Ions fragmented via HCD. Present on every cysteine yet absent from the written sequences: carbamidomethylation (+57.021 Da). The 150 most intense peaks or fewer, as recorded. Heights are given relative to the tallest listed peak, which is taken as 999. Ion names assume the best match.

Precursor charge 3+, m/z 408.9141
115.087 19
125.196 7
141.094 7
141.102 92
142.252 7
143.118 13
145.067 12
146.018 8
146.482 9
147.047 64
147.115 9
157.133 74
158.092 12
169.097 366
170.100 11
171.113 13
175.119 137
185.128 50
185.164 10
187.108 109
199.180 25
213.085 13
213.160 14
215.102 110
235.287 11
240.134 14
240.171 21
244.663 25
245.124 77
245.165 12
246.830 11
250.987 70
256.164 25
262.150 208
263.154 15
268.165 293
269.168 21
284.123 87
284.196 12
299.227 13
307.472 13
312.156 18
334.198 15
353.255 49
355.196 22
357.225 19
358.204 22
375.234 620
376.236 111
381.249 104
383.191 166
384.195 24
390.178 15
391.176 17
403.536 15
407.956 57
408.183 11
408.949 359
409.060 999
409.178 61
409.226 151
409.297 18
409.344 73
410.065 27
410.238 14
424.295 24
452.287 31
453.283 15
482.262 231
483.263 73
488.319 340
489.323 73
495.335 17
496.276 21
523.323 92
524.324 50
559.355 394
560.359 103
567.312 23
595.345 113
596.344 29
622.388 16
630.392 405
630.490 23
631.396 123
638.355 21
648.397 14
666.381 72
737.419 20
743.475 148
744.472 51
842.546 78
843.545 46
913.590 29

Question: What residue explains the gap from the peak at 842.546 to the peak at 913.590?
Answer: Gap of 71.044 observed, consistent with residue mass 71.037 for alanine (A).

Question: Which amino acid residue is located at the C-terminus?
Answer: R = arginine.

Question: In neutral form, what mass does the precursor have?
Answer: Applying (m/z − 1.00728) × 3 yields 1223.720 Da.

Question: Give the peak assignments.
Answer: 175.119 y1+ +R, 262.150 y2+ +S, 375.234 y3+ +I, 488.319 y4+ +I, 244.663 y4++, 559.355 y5+ +A, 630.392 y6+ +A, 743.475 y7+ +I, 842.546 y8+ +V, 913.590 y9+ +A, 215.102 b2+ +VD, 312.156 b3+ +P, 383.191 b4+ +A, 482.262 b5+ +V, 595.345 b6+ +I, 666.381 b7+ +A, 737.419 b8+ +A, 158.092 y1-NH3+, 245.124 y2-NH3+, 357.225 y3-H2O+, 358.204 y3-NH3+, 187.108 a2+, 355.196 a4+, 141.102 internal-PA-CO, 143.118 internal-AV-CO, 157.133 internal-IA-CO, 169.097 internal-PA, 171.113 internal-AV, 185.128 internal-IA, 185.164 internal-VI-CO, 213.085 internal-DP, 213.160 internal-VI, 256.164 internal-IAA, 268.165 internal-PAV, 284.123 internal-DPA, 284.196 internal-AVI, 381.249 internal-PAVI, 452.287 internal-PAVIA, 523.323 internal-PAVIAA, 170.100 internal-PA isotope, 245.165 y4++ isotope, 263.154 y2+ isotope, 269.168 internal-PAV isotope, 376.236 y3+ isotope, 384.195 b4+ isotope, 483.263 b5+ isotope, 489.323 y4+ isotope, 524.324 internal-PAVIAA isotope, 560.359 y5+ isotope, 596.344 b6+ isotope, 631.396 y6+ isotope, 744.472 y7+ isotope, 843.545 y8+ isotope

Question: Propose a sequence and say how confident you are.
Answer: VDPAVIAAIISR, 99%